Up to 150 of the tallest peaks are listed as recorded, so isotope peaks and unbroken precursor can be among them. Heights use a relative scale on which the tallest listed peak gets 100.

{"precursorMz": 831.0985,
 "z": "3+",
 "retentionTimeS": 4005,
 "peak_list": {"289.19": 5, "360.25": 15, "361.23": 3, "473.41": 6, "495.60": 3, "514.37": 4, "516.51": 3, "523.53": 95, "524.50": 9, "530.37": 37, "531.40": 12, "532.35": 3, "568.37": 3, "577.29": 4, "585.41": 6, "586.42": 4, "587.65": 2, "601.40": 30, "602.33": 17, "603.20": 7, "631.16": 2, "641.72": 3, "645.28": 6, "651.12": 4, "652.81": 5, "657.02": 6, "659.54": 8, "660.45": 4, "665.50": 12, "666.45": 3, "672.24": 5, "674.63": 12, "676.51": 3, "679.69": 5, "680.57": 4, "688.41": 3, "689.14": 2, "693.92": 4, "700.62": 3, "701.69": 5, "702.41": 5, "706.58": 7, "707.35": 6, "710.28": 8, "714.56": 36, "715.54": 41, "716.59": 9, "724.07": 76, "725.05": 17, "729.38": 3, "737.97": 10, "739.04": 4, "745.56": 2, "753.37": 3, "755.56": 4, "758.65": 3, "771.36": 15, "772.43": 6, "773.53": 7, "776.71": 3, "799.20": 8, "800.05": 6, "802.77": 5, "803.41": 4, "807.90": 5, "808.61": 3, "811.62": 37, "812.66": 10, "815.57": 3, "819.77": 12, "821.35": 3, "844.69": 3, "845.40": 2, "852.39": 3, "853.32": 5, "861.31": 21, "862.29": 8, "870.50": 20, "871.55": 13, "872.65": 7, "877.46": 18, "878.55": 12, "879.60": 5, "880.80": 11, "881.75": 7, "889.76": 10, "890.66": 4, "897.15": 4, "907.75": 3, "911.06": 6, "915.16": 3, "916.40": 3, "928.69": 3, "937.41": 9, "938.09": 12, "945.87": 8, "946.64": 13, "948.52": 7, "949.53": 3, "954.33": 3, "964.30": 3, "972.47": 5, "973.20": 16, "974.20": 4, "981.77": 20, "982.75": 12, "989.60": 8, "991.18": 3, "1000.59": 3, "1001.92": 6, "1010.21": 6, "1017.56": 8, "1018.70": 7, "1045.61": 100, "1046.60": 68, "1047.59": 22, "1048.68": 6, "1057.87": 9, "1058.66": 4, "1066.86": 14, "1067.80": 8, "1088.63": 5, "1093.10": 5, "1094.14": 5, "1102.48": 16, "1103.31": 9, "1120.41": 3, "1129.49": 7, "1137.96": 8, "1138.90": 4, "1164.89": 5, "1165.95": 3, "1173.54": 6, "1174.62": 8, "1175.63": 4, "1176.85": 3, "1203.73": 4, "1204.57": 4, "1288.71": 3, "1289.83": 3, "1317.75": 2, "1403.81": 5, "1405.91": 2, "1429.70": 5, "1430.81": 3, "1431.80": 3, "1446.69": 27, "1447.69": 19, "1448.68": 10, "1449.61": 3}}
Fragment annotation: 289.19 y3 +AAK, 360.25 y4 +A, 473.41 y5 +I, 530.37 y6 +G, 601.40 y7 +A, 714.56 y8 +L, 877.46 y9 +Y, 948.52 y10 +A, 1045.61 y11 +P, 523.53 y11(2+), 1174.62 y12 +E, 1288.71 y13 +N, 1403.81 y14 +D, 702.41 y14(2+), 737.97 y15(2+) +A, 811.62 y16(2+) +F, 861.31 y17(2+) +V, 514.37 b5, 585.41 b6 +A, 771.36 b8 +SV, 870.50 b9 +V, 1017.56 b10 +F, 1088.63 b11 +A, 1317.75 b13 +DN, 1446.69 b14 +E, 724.07 b14(2+), 889.76 b17(2+) +PAY, 981.77 b19(2+) +LA, 1066.86 b21(2+) +GI, 1102.48 b22(2+) +A, 1137.96 b23(2+) +A, 753.37 b8-H2O, 361.23 y4 isotope, 531.40 y6 isotope, 871.55 b9 isotope, 878.55 y9 isotope, 949.53 y10 isotope, 1046.60 y11 isotope, 1175.63 y12 isotope, 1447.69 b14 isotope
Likeliest peptide: GKDNVASVVFADNEPAYLAGIAAAK
ID confidence: secure, 99%
Mods: none
Matched intensity: 55%
Backbone bonds with an ion: 18 of 24
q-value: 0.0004
Precursor neutral mass: 2490.274 Da
Stretches of unproven order: G1-V5, S7-V8, A24-K25

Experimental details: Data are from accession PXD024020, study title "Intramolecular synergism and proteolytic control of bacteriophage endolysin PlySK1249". Organisms in this study: Streptococcus agalactiae FSL S3-026 and Streptococcus dysgalactiae subsp. equisimilis SK1249. The proteins had been digested by trypsin. Expect fragment mass errors of up to 0.5 m/z.